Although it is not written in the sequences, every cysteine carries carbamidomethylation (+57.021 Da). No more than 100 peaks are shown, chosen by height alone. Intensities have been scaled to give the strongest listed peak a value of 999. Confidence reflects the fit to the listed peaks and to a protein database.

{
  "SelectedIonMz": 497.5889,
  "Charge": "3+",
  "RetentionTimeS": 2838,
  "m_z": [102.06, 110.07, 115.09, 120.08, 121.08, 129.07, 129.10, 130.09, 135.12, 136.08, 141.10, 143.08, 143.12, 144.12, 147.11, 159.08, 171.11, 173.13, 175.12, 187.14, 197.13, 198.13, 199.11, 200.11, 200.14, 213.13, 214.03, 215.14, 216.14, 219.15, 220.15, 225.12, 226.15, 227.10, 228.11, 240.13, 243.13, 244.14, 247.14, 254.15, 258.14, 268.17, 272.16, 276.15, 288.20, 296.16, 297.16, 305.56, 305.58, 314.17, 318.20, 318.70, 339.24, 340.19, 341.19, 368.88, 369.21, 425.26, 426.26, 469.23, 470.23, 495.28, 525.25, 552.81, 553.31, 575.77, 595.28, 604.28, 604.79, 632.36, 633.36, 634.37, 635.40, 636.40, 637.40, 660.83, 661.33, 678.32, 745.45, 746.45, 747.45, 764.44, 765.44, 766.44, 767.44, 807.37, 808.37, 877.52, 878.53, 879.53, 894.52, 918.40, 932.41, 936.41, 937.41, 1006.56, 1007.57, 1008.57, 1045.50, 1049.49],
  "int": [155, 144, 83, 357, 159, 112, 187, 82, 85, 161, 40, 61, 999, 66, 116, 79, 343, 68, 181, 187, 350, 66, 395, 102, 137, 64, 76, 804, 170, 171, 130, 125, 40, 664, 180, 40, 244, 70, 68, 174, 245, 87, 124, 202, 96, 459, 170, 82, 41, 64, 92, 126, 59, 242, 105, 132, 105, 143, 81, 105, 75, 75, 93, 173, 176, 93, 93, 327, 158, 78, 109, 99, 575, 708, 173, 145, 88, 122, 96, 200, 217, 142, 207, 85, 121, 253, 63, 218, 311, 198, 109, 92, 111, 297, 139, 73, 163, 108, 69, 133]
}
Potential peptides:
1) GLLGTLEEMRDEK (prob. 99%)
Share of listed intensity explained: 28% | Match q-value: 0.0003 | Species: Mus musculus | Cleavage: one end was not made by the enzyme | Order not fixed by the main ion series: G1-L2, M9-D11
Matched peaks: 102.06: imm E, 129.10: y1-H2O, 130.09: y1-NH3, 143.12: a2, 144.12: a2 isotope, 147.11: y1, 171.11: b2, 254.15: int(LGT-H2O), 258.14: y2-H2O, 272.16: int(LGT), 276.15: y2, 525.25: y8++, 575.77: y9++, 595.28: y10-H2O++, 604.28: y10++, 604.79: y10++ isotope, 660.83: y11++, 661.33: y11++ isotope, 678.32: y5, 807.37: y6, 808.37: y6 isotope, 918.40: y7-H2O, 936.41: y7, 937.41: y7 isotope, 1049.49: y8

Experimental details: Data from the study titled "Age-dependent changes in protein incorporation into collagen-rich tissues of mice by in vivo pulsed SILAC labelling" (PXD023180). Species sampled: Mus musculus. For digestion, trypsin was used. Fragmentation method: HCD.